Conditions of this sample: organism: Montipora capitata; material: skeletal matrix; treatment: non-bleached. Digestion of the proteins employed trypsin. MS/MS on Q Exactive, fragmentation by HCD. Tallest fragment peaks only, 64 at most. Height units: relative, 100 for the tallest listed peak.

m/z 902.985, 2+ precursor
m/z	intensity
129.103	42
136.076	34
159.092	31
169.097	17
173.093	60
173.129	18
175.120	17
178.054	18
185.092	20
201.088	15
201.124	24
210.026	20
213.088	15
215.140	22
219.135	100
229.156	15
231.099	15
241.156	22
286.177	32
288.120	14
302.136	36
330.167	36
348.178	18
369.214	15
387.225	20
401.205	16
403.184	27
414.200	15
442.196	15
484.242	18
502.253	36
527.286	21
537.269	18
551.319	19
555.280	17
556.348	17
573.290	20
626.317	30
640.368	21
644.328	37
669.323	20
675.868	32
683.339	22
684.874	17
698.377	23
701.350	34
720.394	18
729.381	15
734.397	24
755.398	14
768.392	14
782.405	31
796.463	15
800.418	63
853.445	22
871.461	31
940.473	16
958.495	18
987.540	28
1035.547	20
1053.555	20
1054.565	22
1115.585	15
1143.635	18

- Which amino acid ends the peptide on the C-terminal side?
  Valine (V)

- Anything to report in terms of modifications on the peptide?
  No reportable modification.

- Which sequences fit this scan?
  * TAITDAAGVASLLTTAETV	0.99

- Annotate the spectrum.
  - y2, 219.14
- b9, 800.42
- b2, 173.09
- b7, 644.33
- y3-H2O, 330.17
- b5, 502.25
- internal TAE, 302.14
- b8, 701.35
- b3, 286.18
- b9-H2O, 782.41
- b10, 871.46
- b7-H2O, 626.32
- y10-H2O, 987.54
- internal TTAE, 403.18
- y7, 734.40
- y2-H2O, 201.12
- internal IT, 215.14
- b8-H2O, 683.34
- b10-H2O, 853.45
- b12-H2O isotope, 1054.57
- b4, 387.23
- b12-H2O, 1053.56
- b6, 573.29
- y3, 348.18
- y12-H2O, 1143.64
- b5-H2O, 484.24
- b11, 958.50
- b6-H2O, 555.28
- y4-H2O, 401.21
- b11-H2O, 940.47
- internal ET, 231.10
- internal AE, 201.09
- b4-H2O, 369.21
- internal ET-H2O, 213.09
- internal TDA, 288.12

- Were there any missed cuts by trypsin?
  No missed sites.

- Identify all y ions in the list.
  y2, y3 and y7.